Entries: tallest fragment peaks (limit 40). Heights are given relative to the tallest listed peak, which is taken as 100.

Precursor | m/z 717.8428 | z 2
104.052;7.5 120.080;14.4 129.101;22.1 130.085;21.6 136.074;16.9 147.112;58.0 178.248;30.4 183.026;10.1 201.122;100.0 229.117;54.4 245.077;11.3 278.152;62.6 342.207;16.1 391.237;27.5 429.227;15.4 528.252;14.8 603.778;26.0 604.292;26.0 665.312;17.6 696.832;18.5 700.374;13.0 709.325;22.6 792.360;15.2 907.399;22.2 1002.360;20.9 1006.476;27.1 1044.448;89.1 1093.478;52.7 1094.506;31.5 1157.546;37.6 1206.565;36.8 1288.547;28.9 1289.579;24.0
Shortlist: {"DILSVDYTDIMK plus a sodium ion in place of a proton (+21.982 Da), site not determined": 0.90}
Neutral mass: 1433.671 Da
Annotated peaks: y1 +K (147.11); y2 +M (278.15); y3 +I (391.24); y4 +D[+21.9819] (528.25); y6 +YT (792.36); y7 +D (907.40); y9 +SV (1093.48); y10 +L (1206.57); y10^2 (603.78); b2 +DI (229.12); b3 +L (342.21); b4 +S (429.23); b9 (1044.45); b10 +I (1157.55); y1-18 (129.10); y1-17 (130.09); a2 (201.12); precursor-17^2 (709.33); M immonium (104.05); Y immonium (136.07)

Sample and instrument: Recorded for this sample: organism: Saccharomyces cerevisiae. Proteolysis: trypsin. Fragmentation = HCD.